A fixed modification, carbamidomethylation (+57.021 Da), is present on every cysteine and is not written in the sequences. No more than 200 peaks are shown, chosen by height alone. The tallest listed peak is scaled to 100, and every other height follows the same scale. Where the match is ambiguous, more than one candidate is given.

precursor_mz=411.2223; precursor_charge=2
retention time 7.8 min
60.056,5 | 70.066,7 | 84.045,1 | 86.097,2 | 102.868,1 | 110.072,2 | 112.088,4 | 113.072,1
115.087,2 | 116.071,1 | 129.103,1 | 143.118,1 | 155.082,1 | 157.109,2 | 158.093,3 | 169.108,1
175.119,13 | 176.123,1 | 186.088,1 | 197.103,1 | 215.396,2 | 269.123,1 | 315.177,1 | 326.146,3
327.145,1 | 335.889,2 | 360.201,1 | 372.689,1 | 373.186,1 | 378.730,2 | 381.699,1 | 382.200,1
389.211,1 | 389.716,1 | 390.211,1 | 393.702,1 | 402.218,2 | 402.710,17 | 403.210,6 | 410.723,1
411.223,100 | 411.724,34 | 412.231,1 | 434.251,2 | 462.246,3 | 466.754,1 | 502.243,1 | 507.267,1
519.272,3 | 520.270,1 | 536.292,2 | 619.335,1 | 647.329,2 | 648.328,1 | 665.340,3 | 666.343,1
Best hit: RGTFGQR (confident)
PTMs: none | Precursor error: -0.4 ppm | Explained intensity: 83% | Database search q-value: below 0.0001 | Source protein: 2-oxoglutarate dehydrogenase, E1 component (SucA) (sucA, Q0RD67) | Residues: 966-972 | Species: Frankia alni | Observed mass: 820.430 Da
Peak labels:
- y_1, 175.119
- y_3, 360.201
- y_4, 507.267
- y_6, 665.340
- b_3, 315.177
- b_4, 462.246
- b_5, 519.272
- b_6, 647.329
- y_1-H2O, 157.109
- y_1-NH3, 158.093
- b_2-NH3, 197.103
- b_5-NH3, 502.243
- a_4, 434.251
- a_6, 619.335
- precursor-H2O 2+, 402.218
- precursor-NH3 2+, 402.710
- precursor 2+, 411.223
- int(GQ), 186.088
- immonium Q-NH3, 84.045
- immonium R-NH3, 112.088
- y_1 13C, 176.123
- precursor-NH3 2+ 13C, 403.210
- precursor 2+ 13C, 411.724
- b_6 13C, 648.328
- y_6 13C, 666.343

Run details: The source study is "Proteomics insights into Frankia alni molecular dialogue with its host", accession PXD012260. organism=Frankia alni ACN14a. Sample details: strain: ACN14a. Proteolytic enzyme: trypsin. Recorded on Q Exactive.